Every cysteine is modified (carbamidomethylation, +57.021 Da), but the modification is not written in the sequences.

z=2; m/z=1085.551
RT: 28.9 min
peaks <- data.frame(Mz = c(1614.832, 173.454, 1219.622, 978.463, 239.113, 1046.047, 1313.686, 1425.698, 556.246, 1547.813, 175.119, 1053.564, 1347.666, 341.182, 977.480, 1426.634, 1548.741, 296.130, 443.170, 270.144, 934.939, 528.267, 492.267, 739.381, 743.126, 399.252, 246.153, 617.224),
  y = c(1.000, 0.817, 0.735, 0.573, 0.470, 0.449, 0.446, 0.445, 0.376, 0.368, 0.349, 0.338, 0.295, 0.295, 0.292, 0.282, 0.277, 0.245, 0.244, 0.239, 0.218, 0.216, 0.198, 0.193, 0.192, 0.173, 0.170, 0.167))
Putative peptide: THGM(+15.99)LPGLQPYSHYALNVR [0.90]
Molecular formula: C97H148N28O27S | Taxon: Mus musculus | Residues the ladder does not order: T1-H2, P6-L8, P10-V18
Fragment matches: 175.119: y1 | 1219.622: y10 | 1347.666: y11 | 1614.832: y14 | 239.113: b2 | 296.130: b3 | 443.170: b4 | 556.246: b5

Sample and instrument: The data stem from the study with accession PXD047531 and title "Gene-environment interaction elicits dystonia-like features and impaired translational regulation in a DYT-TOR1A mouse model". Sample species: Mus musculus. Digestion was done with trypsin. The instrument in this experiment was Orbitrap Fusion; ions were fragmented by HCD.